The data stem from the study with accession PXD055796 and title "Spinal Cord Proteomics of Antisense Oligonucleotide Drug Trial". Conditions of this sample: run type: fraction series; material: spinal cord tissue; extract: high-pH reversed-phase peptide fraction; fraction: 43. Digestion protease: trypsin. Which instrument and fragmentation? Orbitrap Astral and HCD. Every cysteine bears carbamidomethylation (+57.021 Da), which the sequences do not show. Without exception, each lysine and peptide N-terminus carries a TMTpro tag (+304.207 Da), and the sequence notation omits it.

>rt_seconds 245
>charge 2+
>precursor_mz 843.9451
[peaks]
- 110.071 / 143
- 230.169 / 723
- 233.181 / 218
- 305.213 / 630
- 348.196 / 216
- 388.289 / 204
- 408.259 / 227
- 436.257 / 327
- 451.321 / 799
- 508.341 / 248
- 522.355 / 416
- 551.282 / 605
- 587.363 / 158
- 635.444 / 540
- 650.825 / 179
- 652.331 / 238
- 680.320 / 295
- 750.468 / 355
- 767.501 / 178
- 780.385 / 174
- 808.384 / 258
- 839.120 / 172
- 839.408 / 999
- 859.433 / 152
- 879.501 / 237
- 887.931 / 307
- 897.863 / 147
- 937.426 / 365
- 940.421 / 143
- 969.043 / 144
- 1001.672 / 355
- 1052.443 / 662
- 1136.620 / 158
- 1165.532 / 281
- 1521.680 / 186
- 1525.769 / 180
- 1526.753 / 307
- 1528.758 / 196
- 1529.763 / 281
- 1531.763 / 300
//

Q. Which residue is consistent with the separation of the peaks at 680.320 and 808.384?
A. Taking the difference yields 128.064, in agreement with glutamine (Q), residue mass 128.059.

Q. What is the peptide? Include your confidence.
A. MDEQEDLAK (prob. 99%)

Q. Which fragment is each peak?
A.
451.32  y1+
1052.44  b6+
305.21  intact tag
551.28  b2+
635.44  y3+
522.36  y2+
937.43  b5+
750.47  y4+
436.26  b1+
680.32  b3+
1165.53  b7+
808.38  b4+
652.33  a3+
879.50  y5+
408.26  a1+
780.39  a4+
1136.62  y7+